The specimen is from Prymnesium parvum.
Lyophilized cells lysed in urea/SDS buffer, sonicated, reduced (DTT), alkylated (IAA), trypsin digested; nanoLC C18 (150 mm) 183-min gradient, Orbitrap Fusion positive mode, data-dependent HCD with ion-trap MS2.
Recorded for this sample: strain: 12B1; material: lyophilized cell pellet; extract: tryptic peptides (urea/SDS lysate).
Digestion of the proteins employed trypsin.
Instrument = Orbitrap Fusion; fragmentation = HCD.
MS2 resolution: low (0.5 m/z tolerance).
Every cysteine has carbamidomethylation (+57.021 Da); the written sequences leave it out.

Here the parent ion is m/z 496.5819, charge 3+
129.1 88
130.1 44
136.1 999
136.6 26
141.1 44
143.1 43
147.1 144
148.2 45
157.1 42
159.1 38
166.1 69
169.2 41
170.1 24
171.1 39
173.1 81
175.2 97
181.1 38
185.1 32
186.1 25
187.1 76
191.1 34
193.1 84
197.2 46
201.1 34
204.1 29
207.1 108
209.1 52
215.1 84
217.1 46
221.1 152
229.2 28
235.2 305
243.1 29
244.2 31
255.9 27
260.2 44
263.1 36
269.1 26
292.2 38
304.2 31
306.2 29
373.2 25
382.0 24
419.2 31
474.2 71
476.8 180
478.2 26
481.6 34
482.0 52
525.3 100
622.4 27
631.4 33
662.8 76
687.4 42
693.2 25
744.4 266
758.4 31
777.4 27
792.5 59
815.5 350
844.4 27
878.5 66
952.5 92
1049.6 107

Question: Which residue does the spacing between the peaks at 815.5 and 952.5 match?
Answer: Peak-to-peak difference 137.0; matches histidine (H), residue mass 137.1.

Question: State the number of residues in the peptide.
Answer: Residues: 15.

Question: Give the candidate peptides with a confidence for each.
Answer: YGAFPHAGGGVGLER
Estimated probability: 99%

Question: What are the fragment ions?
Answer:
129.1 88 unknown
130.1 44 unknown
136.1 999 immonium Y
136.6 26 unknown
141.1 44 unknown
143.1 43 unknown
147.1 144 unknown
148.2 45 unknown
157.1 42 y1-H2O+
159.1 38 unknown
166.1 69 unknown
169.2 41 unknown
170.1 24 unknown
171.1 39 unknown
173.1 81 unknown
175.2 97 y1+
181.1 38 unknown
185.1 32 unknown
186.1 25 unknown
187.1 76 unknown
191.1 34 unknown
193.1 84 a2+
197.2 46 unknown
201.1 34 unknown
204.1 29 unknown
207.1 108 unknown
209.1 52 unknown
215.1 84 unknown
217.1 46 unknown
221.1 152 b2+
229.2 28 unknown
235.2 305 unknown
243.1 29 unknown
244.2 31 unknown
255.9 27 unknown
260.2 44 unknown
263.1 36 unknown
269.1 26 unknown
292.2 38 b3+
304.2 31 y2+
306.2 29 unknown
373.2 25 unknown
382.0 24 unknown
419.2 31 unknown
474.2 71 unknown
476.8 180 y10++
478.2 26 unknown
481.6 34 unknown
482.0 52 unknown
525.3 100 y11++
622.4 27 unknown
631.4 33 unknown
662.8 76 y14++
687.4 42 y7+
693.2 25 unknown
744.4 266 y8+ or b7+
758.4 31 unknown
777.4 27 unknown
792.5 59 unknown
815.5 350 y9+
844.4 27 unknown
878.5 66 unknown
952.5 92 y10+
1049.6 107 y11+

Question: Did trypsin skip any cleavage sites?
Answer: No missed cleavages.

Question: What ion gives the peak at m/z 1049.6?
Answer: m/z 1049.6 = y11+; the last 11 residues (PHAGGGVGLER), charge 1+.

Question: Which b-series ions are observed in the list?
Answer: b2 and b3.